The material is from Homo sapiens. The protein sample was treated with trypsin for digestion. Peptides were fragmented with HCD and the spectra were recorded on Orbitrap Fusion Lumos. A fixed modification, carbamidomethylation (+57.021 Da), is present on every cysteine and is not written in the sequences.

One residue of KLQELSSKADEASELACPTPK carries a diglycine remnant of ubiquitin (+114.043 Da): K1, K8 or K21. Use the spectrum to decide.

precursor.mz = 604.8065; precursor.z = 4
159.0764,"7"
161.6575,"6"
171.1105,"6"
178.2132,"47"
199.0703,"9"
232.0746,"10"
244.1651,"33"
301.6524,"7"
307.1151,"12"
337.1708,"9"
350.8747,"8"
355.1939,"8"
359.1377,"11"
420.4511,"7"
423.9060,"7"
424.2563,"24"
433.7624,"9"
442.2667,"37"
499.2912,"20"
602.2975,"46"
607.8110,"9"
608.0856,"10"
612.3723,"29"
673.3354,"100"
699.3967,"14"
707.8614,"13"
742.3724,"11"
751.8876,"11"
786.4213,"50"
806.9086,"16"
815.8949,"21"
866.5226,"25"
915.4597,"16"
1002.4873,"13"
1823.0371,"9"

When tested against b4 at 499.2912, b5 at 612.3723 and b6 at 699.3967, the placement at K8 holds and the placement at K1 does not. A modification at K8 accounts for y4 at 442.2667, y5 at 602.2975 and y6 at 673.3354, whereas one at K21 does not. The modification is placed on K8, which gives KLQELSSK[+114.0429]ADEASELACPTPK.

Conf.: 0.99
Peaks accounted for:
- int(AS), 159.0764
- int(AC), 232.0746
- y2, 244.1651
- y5^2+, 301.6524
- y6^2+, 337.1708
- int(CPT), 359.1377
- y4-H2O, 424.2563
- y4, 442.2667
- b4, 499.2912
- y5, 602.2975
- b5, 612.3723
- y6, 673.3354
- b6, 699.3967
- b12^2+, 707.8614
- b13-H2O^2+, 742.3724
- b14^2+, 815.8949
- y8, 915.4597
- y9, 1002.4873